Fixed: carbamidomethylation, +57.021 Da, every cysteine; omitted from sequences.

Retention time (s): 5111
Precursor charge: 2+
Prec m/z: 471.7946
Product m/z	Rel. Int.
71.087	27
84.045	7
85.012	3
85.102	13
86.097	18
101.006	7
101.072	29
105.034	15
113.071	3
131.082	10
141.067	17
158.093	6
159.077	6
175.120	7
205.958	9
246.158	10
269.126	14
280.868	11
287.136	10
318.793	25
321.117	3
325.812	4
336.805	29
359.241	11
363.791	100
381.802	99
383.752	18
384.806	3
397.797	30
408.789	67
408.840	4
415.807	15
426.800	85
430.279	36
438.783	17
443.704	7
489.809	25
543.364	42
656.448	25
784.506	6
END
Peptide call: GTQLLALAR (confidence 0.90)
Mods: none
Precursor mass error: +9.4 ppm
Bonds covered: 7 of 8
Organism: Trypanosoma cruzi
Neutral mass: 941.575 Da
Order not fixed by the main ion series: G1-T2
Identified fragments:
y5 543.364
y4 430.279
imm. Q 101.072
y6 656.448
imm. L/I 86.097
b2-H2O 141.067
b3-H2O 269.126
y3 359.241
y2 246.158
a2 131.082
b3 287.136
imm. Q-NH3 84.045
y1 175.120
y1-NH3 158.093
y7 784.506
b2 159.077

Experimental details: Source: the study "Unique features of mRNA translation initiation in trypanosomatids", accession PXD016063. Species listed for the study: Leishmania tarentolae and Trypanosoma cruzi strain CL Brener. The study determines the cryo-EM structure of the 43S pre-initiation complex from Trypanosoma cruzi and compares features with mammals. Mass spectrometry identified the protein composition of purified initiation complexes, including a kinetoplastid-specific DDX60-like helicase. Protease used: trypsin. The mass spectrometer was Q Exactive.